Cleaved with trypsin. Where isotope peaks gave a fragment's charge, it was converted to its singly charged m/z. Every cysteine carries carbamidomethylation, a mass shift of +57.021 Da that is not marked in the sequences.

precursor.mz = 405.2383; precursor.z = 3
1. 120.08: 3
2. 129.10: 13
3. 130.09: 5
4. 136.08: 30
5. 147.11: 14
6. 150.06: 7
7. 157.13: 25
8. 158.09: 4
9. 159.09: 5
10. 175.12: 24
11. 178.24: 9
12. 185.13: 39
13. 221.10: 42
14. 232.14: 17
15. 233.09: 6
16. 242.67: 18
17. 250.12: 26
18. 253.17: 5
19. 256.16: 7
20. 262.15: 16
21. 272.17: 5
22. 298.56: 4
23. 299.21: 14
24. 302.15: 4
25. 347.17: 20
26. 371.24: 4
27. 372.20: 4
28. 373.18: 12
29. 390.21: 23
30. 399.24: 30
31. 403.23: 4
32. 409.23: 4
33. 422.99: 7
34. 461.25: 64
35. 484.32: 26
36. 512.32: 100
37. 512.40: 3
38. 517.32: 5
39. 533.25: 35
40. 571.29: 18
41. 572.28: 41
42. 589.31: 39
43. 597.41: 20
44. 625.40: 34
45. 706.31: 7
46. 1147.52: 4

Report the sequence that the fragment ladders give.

The precursor has m/z 405.2383 and charge 3+, which gives a neutral mass of 1212.693 Da.

Series: y; read from: C-terminus; start: water plus a proton (19.018):
y1 175.12: +156.10 = R
y2 262.15: +87.03 = S
y3 390.21: +128.06 = Q
y4 461.25: +71.04 = A
y5 589.31: +128.06 = Q
Last y -> MH+ (whole peptide): 624.39 = residues not identified by this step

b ladder, starting at 1.007 for a proton, read from the N-terminus:
b? 399.24: +398.23 = residues not identified by this step
b? 512.32: +113.08 = L/I
b? 625.40: +113.08 = L/I

These singly charged ions give only part of the sequence: (398.23 Da)LLQAQSR. Read L as L or I.

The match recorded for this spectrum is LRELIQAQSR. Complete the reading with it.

LRE accounts for the 398.23 gap (calc. 398.228).
Calculated mass 1212.694 Da; observed 1212.693 Da.

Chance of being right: 99%
Fragment matches: 175.12 y1; 262.15 y2; 390.21 y3; 461.25 y4; 589.31 y5; 399.24 b3; 512.32 b4; 625.40 b5; 158.09 y1-NH3; 372.20 y3-H2O; 373.18 y3-NH3; 571.29 y5-H2O; 572.28 y5-NH3; 253.17 b2-NH3; 371.24 a3; 484.32 a4; 597.41 a5